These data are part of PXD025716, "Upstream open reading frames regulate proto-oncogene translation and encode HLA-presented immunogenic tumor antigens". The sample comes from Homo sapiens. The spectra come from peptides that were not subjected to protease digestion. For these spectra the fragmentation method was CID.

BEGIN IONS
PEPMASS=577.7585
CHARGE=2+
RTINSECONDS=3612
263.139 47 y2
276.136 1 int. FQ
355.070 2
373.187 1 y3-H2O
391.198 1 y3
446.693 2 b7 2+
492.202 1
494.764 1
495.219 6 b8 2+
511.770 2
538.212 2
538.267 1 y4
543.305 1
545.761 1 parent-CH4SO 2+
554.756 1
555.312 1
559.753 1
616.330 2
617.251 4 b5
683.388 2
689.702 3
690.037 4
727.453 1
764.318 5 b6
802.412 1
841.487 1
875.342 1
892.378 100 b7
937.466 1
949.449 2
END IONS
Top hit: NFHAM(ox)FQPF
ID confidence: 0.99
Other candidates: none found
Elemental formula: C55H71N13O13S
Precursor mass error: +0.8 ppm
Share of listed intensity explained: 84%
Protein: Clusterin (CLU, P10909)
Taxon: Homo sapiens
Precursor neutral mass: 1153.502 Da